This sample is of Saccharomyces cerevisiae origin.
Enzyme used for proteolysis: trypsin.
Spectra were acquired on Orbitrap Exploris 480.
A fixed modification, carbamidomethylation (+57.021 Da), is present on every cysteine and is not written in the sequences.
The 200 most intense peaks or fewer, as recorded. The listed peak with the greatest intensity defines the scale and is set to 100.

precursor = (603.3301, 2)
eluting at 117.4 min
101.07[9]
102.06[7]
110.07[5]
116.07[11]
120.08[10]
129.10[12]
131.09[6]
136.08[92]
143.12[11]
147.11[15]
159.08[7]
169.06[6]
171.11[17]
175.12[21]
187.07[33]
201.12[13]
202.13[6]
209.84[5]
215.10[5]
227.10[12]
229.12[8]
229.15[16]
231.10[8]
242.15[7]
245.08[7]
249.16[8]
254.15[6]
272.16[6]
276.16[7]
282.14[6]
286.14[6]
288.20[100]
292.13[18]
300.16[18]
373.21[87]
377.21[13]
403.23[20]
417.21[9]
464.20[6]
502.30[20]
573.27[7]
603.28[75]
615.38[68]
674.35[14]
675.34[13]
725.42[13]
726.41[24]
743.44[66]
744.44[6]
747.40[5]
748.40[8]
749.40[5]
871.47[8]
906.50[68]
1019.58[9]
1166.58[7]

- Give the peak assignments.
    101.07 immonium Q
  102.06 a1
  136.08 immonium Y
  143.12 GL-CO internal
  159.08 a2
  169.06 b2-H2O
  171.11 GL internal
  175.12 y1
  187.07 b2
  201.12 DI-CO internal
  215.10 VD internal
  229.12 DI internal
  242.15 QL internal
  272.16 a3
  282.14 b3-H2O
  288.20 y2
  292.13 YQ internal
  300.16 b3
  403.23 y3
  502.30 y4
  573.27 b5-H2O
  615.38 y5
  726.41 y6-NH3
  743.44 y6
  906.50 y7

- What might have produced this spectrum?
  EGLYQLVDIR - 99%

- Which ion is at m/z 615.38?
  Identity of m/z 615.38: y5 - the last 5 residues (LVDIR), charge 1+.

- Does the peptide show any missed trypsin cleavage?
  None.

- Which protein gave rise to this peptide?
  Nucleoporin POM152 (POM152, P39685), residues 889 to 898.